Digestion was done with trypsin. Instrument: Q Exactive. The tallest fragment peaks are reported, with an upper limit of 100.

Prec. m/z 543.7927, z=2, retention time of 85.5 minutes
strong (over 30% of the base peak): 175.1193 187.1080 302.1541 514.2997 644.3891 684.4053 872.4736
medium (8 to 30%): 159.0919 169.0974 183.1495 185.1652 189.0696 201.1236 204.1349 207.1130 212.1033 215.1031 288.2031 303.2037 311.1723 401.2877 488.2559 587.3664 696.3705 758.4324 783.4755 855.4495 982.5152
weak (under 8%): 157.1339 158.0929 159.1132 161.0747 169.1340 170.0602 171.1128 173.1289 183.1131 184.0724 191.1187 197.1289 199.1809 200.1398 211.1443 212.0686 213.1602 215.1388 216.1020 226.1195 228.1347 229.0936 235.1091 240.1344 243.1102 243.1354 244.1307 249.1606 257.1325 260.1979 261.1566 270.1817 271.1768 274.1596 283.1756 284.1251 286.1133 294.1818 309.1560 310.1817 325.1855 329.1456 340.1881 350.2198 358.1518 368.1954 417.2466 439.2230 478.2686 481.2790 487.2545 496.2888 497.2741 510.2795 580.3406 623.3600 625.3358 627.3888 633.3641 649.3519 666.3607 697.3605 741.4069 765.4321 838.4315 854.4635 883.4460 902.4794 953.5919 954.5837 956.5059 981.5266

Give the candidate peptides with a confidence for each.
- DVNNGWLIR, confident

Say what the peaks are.
y1-NH3	158.09
Imm-W	159.09
y1	175.12
a2	187.11
b2	215.10
y2-NH3	271.18
NNG internal	286.11
y2	288.20
b3	329.15
NGW internal	358.15
y3	401.29
y4	587.37
y5	644.39
y6-NH3	741.41
y6	758.43
y7-NH3	855.45
y7	872.47